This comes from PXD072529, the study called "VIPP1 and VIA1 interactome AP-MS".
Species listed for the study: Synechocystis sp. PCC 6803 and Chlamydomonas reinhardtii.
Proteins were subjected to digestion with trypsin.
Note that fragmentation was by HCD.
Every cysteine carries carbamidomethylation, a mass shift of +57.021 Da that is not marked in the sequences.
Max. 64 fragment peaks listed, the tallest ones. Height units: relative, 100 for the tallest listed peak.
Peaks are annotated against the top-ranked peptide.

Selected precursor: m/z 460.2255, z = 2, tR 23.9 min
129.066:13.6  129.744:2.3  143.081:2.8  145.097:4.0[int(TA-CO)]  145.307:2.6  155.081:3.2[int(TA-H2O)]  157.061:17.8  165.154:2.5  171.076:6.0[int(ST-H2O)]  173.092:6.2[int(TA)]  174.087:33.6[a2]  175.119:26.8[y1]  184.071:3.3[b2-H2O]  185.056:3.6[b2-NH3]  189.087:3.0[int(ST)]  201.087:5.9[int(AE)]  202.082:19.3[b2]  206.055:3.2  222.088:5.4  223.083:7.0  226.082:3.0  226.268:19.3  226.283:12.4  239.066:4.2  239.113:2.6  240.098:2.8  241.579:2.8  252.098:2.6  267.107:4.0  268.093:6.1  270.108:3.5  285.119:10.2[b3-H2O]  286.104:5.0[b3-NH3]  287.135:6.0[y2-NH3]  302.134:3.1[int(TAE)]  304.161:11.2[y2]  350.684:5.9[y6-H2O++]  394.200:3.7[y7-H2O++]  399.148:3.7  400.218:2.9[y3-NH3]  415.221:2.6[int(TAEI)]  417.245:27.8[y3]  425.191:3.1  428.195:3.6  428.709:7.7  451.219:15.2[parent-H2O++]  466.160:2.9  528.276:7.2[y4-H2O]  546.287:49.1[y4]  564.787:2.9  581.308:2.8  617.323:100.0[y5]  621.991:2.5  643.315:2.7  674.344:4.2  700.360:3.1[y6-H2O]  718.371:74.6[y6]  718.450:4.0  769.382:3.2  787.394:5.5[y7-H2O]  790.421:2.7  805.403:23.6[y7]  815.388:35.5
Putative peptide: NSTAEIER
Probability correct: 99%
Formula: C36H62N12O16
Precursor error: -4.6 ppm
Explained intensity: 70%
Bond coverage: 7 of 7
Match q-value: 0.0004
Order taken from the database: none